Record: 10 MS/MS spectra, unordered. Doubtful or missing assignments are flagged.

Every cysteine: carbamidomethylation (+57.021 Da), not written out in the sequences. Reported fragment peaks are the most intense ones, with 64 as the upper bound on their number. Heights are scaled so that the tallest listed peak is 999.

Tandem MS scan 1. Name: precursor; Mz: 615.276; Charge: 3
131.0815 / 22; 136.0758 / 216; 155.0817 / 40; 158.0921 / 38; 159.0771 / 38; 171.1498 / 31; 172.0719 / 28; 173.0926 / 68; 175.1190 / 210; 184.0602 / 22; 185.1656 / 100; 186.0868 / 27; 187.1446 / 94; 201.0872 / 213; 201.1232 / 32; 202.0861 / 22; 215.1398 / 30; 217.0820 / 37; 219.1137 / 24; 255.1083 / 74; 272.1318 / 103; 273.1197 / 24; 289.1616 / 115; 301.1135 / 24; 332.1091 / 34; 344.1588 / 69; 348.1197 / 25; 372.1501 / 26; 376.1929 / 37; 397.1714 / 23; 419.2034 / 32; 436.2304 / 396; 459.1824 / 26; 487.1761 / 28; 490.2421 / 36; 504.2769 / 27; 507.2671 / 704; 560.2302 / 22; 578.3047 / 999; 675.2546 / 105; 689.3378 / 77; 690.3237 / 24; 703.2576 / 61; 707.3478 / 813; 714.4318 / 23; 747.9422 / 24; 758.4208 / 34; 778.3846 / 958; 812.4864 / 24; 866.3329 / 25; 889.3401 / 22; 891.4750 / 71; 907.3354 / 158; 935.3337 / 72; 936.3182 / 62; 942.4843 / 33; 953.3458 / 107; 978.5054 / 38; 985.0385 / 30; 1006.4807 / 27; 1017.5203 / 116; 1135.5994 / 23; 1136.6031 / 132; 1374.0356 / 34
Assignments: no ion series assigned
First choice: none found
Precursor neutral mass: 1842.806 Da

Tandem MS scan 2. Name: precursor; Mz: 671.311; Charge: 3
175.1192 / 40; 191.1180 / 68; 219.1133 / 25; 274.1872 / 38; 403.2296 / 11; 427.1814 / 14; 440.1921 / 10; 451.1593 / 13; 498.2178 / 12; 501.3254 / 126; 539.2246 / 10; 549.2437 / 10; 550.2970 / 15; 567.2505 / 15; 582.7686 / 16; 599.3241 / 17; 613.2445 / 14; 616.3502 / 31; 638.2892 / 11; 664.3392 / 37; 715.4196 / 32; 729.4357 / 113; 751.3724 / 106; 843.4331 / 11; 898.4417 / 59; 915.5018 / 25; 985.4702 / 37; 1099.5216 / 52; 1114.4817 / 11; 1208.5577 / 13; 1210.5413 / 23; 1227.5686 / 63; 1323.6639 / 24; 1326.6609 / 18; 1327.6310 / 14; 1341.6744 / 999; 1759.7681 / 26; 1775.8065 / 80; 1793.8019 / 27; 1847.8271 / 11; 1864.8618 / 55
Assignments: 175.1192 [y1] | 274.1872 [y2] | 403.2296 [y3] | 550.2970 [y4] | 664.3392 [y5] | 751.3724 [y6] | 898.4417 [y7] | 985.4702 [y8] | 1099.5216 [y9] | 1227.5686 [y10] | 1326.6609 [y11] | 1793.8019 [y15] | 1864.8618 [y16] | 219.1133 [b2] | 1114.4817 [b10] | 1210.5413 [y10-NH3] | 1775.8065 [y15-H2O] | 1847.8271 [y16-NH3] | 549.2437 [b10-NH3 2+] | 191.1180 [a2]
First choice: FAQS(+27.99)SHVQNSFSNFEVR - 0.40 / FAQSS(+27.99)HVQNSFSNFEVR - 0.40 / (+27.99)-FAQSSHVQNSFSNFEVR - 0.05
The fragments leave the site open.
Precursor neutral mass: 2010.911 Da

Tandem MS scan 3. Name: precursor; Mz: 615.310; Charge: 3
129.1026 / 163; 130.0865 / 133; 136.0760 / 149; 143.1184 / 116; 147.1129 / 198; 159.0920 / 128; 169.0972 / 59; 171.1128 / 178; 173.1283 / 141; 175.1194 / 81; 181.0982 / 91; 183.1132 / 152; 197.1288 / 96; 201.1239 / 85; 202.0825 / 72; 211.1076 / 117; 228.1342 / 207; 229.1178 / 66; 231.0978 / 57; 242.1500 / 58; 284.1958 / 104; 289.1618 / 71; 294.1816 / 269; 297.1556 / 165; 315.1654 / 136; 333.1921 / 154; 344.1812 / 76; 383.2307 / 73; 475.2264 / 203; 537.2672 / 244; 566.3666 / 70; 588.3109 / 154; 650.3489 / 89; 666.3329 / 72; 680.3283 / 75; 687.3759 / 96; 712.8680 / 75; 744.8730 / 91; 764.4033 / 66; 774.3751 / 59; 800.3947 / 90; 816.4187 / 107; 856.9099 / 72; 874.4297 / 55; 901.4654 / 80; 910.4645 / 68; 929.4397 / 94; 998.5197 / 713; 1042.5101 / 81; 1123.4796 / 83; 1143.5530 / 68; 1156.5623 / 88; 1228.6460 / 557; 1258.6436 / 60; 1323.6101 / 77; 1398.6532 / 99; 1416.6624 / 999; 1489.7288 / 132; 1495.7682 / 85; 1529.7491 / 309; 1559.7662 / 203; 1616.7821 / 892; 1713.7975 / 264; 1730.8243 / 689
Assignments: 147.1129 [y1] | 294.1816 [y2] | 537.2672 [y5] | 650.3489 [y6] | 929.4397 [y8] | 1042.5101 [y9] | 680.3283 [y12 2+] | 1416.6624 [y13] | 1529.7491 [y14] | 1616.7821 [y15] | 1730.8243 [y16] | 228.1342 [b2] | 315.1654 [b3] | 129.1026 [y1-H2O] | 130.0865 [y1-NH3] | 1398.6532 [y13-H2O] | 1713.7975 [y16-NH3] | 856.9099 [y16-H2O 2+] | 211.1076 [b2-NH3] | 297.1556 [b3-H2O] | 143.1184 [IG-CO internal] | 171.1128 [IG internal] | 173.1283 [SI-CO internal] | 183.1132 [SI-H2O internal] | 201.1239 [SI internal] | 202.0825 [NS internal] | 231.0978 [ET internal] | 242.1500 [QI internal] | 344.1812 [ETL internal]
First choice: INSIGSETLEQIGGEFK, carrying a sodium ion in place of a proton (+21.982 Da) at an undetermined site - 0.90
Precursor neutral mass: 1842.908 Da

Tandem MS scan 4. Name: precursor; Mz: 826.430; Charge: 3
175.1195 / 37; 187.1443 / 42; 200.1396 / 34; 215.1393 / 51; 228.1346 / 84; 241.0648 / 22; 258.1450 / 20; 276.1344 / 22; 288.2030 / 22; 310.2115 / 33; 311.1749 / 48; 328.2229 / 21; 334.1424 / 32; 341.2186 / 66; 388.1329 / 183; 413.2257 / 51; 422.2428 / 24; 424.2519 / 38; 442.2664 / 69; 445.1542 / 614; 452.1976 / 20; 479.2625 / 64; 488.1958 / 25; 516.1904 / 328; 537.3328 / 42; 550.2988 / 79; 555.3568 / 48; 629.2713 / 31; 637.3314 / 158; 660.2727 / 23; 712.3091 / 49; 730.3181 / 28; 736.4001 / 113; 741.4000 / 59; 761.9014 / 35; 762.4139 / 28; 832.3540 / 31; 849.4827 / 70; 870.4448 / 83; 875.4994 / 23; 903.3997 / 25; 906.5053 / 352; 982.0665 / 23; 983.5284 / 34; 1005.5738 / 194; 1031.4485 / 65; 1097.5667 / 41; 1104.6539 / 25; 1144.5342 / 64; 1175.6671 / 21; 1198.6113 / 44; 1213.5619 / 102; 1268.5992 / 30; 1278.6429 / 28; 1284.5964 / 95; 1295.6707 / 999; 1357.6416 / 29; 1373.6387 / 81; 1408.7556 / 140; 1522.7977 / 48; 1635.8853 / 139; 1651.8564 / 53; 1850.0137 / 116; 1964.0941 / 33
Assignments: 422.2428 [y3] | 479.2625 [y4] | 550.2988 [y5] | 637.3314 [y6] | 736.4001 [y7] | 849.4827 [y8] | 906.5053 [y9] | 1005.5738 [y10] | 1104.6539 [y11] | 1175.6671 [y12] | 334.1424 [b3] | 660.2727 [b5] | 832.3540 [b7] | 903.3997 [b8] | 1031.4485 [b9] | 1144.5342 [b10] | 1373.6387 [b13] | 258.1450 [y2-NH3] | 1213.5619 [b11-H2O] | 1284.5964 [b12-H2O] | 276.1344 [AGF internal] | 341.2186 [AAVV internal]
First choice: IGM(+31.99)YYTAAQLSAAVVGLVSAGFQK - 0.85
Calculated monoisotopic mass: 2476.2672 Da
Precursor neutral mass: 2476.268 Da

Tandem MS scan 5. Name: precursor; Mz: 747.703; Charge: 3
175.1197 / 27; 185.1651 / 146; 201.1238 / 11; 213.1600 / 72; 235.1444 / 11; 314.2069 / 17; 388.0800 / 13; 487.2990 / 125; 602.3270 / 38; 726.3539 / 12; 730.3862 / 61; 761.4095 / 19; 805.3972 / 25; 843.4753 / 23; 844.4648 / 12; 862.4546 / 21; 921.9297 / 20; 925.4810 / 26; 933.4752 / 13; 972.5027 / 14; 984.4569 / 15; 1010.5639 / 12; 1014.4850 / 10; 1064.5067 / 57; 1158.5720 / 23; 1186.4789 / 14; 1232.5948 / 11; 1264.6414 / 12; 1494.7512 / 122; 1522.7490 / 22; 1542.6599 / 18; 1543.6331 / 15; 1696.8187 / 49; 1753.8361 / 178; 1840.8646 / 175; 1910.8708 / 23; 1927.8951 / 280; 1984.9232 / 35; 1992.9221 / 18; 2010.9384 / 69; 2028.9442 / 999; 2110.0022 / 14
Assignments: no ion series assigned
First choice: unknown
Precursor neutral mass: 2240.087 Da

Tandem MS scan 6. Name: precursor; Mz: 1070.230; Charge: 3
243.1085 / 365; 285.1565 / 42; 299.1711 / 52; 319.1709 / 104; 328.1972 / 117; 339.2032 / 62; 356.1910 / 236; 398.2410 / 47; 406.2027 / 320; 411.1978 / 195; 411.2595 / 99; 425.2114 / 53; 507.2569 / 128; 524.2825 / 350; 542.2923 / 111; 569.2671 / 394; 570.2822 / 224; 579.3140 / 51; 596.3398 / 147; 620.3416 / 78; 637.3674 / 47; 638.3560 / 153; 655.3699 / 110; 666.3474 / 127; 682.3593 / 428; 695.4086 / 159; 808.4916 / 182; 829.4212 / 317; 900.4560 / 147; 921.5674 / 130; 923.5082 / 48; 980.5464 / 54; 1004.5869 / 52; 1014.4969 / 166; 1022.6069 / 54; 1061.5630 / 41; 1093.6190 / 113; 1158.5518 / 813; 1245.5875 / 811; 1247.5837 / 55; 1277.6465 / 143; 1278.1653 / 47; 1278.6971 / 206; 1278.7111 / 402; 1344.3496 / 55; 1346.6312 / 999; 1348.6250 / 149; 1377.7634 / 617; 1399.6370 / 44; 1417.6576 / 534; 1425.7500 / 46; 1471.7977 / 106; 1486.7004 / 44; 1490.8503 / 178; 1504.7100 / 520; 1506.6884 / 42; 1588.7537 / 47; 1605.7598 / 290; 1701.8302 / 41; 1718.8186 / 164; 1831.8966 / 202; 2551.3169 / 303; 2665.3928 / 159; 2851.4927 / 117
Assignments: 319.1709 [y3] | 406.2027 [y4] | 569.2671 [y5] | 682.3593 [y6] | 829.4212 [y7] | 900.4560 [y8] | 1014.4969 [y9] | 1158.5518 [y11] | 1245.5875 [y12] | 1346.6312 [y13] | 1417.6576 [y14] | 1504.7100 [y15] | 1605.7598 [y16] | 1718.8186 [y17] | 1831.8966 [y18] | 1277.6465 [y25 2+] | 243.1085 [b3] | 356.1910 [b4] | 542.2923 [b6] | 655.3699 [b7] | 980.5464 [b10] | 1093.6190 [b11] | 1278.7111 [b13] | 1377.7634 [b14] | 1490.8503 [b15] | 1399.6370 [y14-H2O] | 1486.7004 [y15-H2O] | 1701.8302 [y17-NH3] | 425.2114 [b5-H2O] | 524.2825 [b6-H2O] | 637.3674 [b7-H2O] | 638.3560 [b7-NH3] | 328.1972 [a4] | 285.1565 [NAV internal] | 299.1711 [INA internal] | 398.2410 [INAV internal]
First choice: NAGISVLPS(+27.99)IINAVILTSATSSGNAFLYSGSR - 0.85
Calculated monoisotopic mass: 3207.6776 Da
Precursor neutral mass: 3207.668 Da

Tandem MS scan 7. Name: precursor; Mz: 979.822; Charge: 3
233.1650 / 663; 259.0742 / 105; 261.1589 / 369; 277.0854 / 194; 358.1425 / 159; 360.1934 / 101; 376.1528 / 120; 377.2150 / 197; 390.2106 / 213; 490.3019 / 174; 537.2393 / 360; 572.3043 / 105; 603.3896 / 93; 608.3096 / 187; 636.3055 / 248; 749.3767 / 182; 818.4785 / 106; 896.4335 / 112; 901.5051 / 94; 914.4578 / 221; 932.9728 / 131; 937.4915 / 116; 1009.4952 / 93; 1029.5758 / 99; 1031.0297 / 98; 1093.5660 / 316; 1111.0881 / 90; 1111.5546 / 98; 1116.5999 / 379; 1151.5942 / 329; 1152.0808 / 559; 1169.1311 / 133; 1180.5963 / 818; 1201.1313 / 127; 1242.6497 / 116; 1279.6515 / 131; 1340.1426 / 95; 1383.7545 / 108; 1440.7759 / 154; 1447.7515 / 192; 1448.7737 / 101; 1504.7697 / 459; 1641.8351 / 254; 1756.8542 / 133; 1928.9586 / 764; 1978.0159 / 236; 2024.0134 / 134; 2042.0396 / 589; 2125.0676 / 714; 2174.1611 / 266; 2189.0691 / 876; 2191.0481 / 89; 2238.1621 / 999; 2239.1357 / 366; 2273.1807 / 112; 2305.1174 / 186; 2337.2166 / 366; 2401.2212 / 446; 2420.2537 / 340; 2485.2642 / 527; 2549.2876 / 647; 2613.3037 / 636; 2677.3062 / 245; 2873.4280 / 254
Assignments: 377.2150 [y3] | 490.3019 [y4] | 603.3896 [y5] | 818.4785 [y7] | 1093.5660 [y10] | 1180.5963 [y11] | 1279.6515 [y12] | 1447.7515 [y14] | 1504.7697 [y15] | 1641.8351 [y16] | 1756.8542 [y17] | 914.4578 [y18 2+] | 1928.9586 [y19] | 2042.0396 [y20] | 2677.3062 [y25] | 261.1589 [b2] | 896.4335 [b7] | 1009.4952 [b8] | 360.1934 [y3-NH3] | 901.5051 [y8-CH4SO] | 1029.5758 [y10-CH4SO] | 1116.5999 [y11-CH4SO] | 1383.7545 [y14-CH4SO] | 1440.7759 [y15-CH4SO] | 2024.0134 [y20-H2O] | 2613.3037 [y25-CH4SO] | 233.1650 [a2]
First choice: FLEMVLM(+31.99)LTADHGPAVSGAM(+15.99)NTIITTR - 0.45 / FLEM(+31.99)VLMLTADHGPAVSGAM(+15.99)NTIITTR - 0.40
The fragments leave the site open.
Precursor neutral mass: 2936.444 Da

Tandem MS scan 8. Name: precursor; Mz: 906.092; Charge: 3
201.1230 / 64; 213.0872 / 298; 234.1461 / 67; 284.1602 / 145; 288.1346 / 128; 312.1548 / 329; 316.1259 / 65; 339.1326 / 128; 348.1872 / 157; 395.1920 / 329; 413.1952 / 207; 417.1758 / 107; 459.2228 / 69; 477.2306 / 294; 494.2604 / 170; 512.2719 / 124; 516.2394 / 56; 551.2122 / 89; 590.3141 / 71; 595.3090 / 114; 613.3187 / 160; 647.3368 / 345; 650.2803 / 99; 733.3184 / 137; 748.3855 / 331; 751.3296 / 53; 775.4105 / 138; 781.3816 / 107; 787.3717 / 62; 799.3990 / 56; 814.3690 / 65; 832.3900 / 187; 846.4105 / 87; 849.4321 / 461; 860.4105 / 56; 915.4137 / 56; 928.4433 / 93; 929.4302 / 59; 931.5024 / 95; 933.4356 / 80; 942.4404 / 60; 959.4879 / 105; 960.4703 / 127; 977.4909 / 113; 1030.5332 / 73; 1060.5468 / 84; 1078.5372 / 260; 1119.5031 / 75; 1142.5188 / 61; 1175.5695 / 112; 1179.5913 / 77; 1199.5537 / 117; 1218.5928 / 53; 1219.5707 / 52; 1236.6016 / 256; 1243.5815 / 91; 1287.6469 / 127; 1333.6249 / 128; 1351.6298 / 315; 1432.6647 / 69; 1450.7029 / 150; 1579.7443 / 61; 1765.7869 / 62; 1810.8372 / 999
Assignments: 234.1461 [y2] | 348.1872 [y3] | 477.2306 [y4] | 590.3141 [y5] | 647.3368 [y6] | 748.3855 [y7] | 849.4321 [y8] | 977.4909 [y9] | 1078.5372 [y10] | 1179.5913 [y11] | 1236.6016 [y12] | 1351.6298 [y13] | 1450.7029 [y14] | 1579.7443 [y15] | 339.1326 [b2] | 551.2122 [b4] | 650.2803 [b5] | 751.3296 [b6] | 459.2228 [y4-H2O] | 959.4879 [y9-H2O] | 960.4703 [y9-NH3] | 1218.5928 [y12-H2O] | 1219.5707 [y12-NH3] | 1333.6249 [y13-H2O] | 733.3184 [b6-H2O] | 832.3900 [b7-H2O] | 933.4356 [b8-H2O] | 1119.5031 [b9-H2O] | 201.1230 [VT internal] | 213.0872 [PD internal] | 288.1346 [TW internal] | 312.1548 [PDV internal] | 417.1758 [TWE internal] | 512.2719 [PDVTV internal] | 613.3187 [PDVTVT internal]
First choice: (+27.99)-YFPDVTVTWEVDGTTQTTGIENSK - 0.85
Calculated monoisotopic mass: 2715.2552 Da
Precursor neutral mass: 2715.254 Da

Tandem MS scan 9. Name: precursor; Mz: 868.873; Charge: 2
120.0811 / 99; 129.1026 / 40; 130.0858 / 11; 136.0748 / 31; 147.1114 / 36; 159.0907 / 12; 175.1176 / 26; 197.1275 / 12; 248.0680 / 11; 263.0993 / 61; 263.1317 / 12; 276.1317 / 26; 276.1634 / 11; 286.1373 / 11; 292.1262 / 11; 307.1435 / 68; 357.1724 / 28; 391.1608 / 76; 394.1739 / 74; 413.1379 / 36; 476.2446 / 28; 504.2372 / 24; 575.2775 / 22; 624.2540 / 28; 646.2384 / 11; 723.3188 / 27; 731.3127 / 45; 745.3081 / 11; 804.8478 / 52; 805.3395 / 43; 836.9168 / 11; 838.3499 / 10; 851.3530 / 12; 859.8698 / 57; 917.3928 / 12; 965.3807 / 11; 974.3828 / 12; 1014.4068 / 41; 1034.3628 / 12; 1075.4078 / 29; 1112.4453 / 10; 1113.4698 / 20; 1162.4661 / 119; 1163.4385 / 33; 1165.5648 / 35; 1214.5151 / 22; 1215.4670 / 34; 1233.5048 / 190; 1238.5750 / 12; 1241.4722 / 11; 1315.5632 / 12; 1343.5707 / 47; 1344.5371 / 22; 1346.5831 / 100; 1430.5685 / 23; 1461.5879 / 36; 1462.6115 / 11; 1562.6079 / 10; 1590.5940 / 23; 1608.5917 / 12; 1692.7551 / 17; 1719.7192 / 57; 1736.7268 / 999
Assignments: 147.1114 [y1] | 307.1435 [y2] | 394.1739 [y3] | 624.2540 [y5] | 974.3828 [y8] | 1162.4661 [y10] | 1233.5048 [y11] | 1346.5831 [y12] | 1461.5879 [y13] | 731.3127 [y13 2+] | 804.8478 [y14 2+] | 276.1317 [b3] | 391.1608 [b4] | 504.2372 [b5] | 575.2775 [b6] | 1014.4068 [b10] | 1113.4698 [b11] | 1214.5151 [b12] | 1343.5707 [b13] | 129.1026 [y1-H2O] | 130.0858 [y1-NH3] | 476.2446 [a5] | 859.8698 [p-H2O 2+] | 1736.7268 [p] | 120.0811 [imm. F]
First choice: GAFDLASTNDVTESCK, carrying a sodium ion in place of a proton (+21.982 Da) at an undetermined site - 0.90
Precursor neutral mass: 1735.731 Da

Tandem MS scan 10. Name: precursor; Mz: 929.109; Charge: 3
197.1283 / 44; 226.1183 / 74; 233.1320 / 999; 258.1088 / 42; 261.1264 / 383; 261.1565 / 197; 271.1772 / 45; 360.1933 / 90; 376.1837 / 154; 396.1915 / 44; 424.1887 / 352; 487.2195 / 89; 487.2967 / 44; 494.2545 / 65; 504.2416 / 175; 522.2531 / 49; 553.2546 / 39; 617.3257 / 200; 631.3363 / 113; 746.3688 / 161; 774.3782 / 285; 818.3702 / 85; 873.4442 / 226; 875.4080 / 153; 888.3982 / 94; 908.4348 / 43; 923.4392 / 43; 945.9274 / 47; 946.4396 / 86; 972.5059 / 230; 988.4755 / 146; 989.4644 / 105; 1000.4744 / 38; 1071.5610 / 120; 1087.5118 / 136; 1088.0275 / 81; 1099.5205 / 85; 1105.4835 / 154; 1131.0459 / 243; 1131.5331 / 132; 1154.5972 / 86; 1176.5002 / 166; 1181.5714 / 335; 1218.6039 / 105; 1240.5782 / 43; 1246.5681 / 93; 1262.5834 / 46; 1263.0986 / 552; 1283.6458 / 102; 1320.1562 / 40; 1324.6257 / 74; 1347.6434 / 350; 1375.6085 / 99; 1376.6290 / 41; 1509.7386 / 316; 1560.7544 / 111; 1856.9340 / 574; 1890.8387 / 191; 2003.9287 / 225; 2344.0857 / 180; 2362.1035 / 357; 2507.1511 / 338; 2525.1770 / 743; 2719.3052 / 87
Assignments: 261.1565 [y2] | 376.1837 [y3] | 504.2416 [y4] | 617.3257 [y5] | 746.3688 [y6] | 875.4080 [y7] | 988.4755 [y8] | 1218.6039 [y10] | 1347.6434 [y11] | 1890.8387 [y16] | 945.9274 [y16 2+] | 2003.9287 [y17] | 1087.5118 [y19 2+] | 1131.0459 [y20 2+] | 2362.1035 [y21] | 1181.5714 [y21 2+] | 261.1264 [b2] | 424.1887 [b3] | 2525.1770 [b22] | 1263.0986 [b22 2+] | 487.2195 [y4-NH3] | 2344.0857 [y21-H2O] | 197.1283 [b2-CH4SO] | 360.1933 [b3-CH4SO] | 2507.1511 [b22-H2O] | 233.1320 [a2] | 396.1915 [a3] | 923.4392 [p-NH3 3+]
First choice: M(+15.99)IYTSGIIS(+27.99)DANKEETLEELQDNK - 0.45 / M(+15.99)IYTSGIISDANKEET(+27.99)LEELQDNK - 0.35
The fragments leave the site open.
Precursor neutral mass: 2784.305 Da

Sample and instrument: The sample derives from Sordaria macrospora. Mycelium grown 3 d in liquid BMM; anti-TagRFP-T immunoprecipitation on Protein G Dynabeads; SDS-PAGE, lanes cut into 4 pieces, tryptic in-gel digestion, C18 StageTips; nanoLC C18 94 min gradient, Q Exactive HF, top10 HCD DDA; MaxQuant LFQ. Digestion: trypsin. Acquisition was done on Q Exactive HF. Charge deconvolution was applied to those fragments whose charge was readable.